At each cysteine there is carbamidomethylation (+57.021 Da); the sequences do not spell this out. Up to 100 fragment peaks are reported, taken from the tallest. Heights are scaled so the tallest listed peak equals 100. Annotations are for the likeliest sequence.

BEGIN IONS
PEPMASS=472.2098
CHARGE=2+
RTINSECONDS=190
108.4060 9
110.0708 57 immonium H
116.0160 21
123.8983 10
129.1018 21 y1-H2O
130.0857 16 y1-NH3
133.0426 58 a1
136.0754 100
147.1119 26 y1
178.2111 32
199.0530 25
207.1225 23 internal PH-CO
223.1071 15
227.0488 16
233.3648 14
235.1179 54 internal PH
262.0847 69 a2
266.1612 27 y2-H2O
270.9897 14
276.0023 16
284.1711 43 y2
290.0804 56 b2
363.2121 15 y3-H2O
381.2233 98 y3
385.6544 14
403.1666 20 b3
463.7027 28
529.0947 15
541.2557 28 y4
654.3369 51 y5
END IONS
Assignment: CELCPHK
Certainty: confident, 99%
Molecular formula: C38H62N12O12S2 | Monoisotopic mass: 942.4052 Da | Share of listed intensity explained: 67% | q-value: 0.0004

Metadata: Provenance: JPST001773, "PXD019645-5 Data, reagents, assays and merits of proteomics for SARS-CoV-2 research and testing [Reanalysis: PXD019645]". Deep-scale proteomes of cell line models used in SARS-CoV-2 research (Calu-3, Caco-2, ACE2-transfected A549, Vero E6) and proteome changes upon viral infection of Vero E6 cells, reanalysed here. The protease used was trypsin. MS/MS acquired on Orbitrap Fusion Lumos.